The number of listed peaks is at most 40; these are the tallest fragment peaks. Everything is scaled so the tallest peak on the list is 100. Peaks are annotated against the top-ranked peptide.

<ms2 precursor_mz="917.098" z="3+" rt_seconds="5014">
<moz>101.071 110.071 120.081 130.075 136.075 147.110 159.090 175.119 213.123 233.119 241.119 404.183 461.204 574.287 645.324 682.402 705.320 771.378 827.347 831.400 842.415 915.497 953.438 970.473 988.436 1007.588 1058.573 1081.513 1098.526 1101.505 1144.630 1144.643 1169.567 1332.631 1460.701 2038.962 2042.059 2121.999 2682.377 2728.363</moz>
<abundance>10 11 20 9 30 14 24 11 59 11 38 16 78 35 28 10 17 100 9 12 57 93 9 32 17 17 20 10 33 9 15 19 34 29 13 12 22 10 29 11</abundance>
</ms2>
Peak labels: 771.38 (y6) | 461.20 (b4) | 213.12 (a2) | 842.42 (y7) | 241.12 (b2) | 574.29 (b5) | 1169.57 (y10) | 1098.53 (y9) | 970.47 (y8) | 136.08 (Imm-Y) | 1332.63 (y11) | 645.32 (b6) | 159.09 (Imm-W) | 404.18 (b3) | 1460.70 (y12) | 831.40 (b7) | 175.12 (y1) | 101.07 (Imm-Q) | 1081.51 (y9-NH3) | 953.44 (y8-NH3)
Ranked matches:
1. [Delta:H(2)C(2)]-DVYGIAWASNWQYAQQAPTDPWR	probable
PTMs: an acetaldehyde adduct on the N-terminus
Monoisotopic mass: 2748.2721 Da
Matched intensity: 64%
Bond coverage: 14 of 22
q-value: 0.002
Precursor neutral mass: 2748.272 Da
Order taken from the database: D1-V2, A8-W11, P18-W22

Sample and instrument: Digested with trypsin.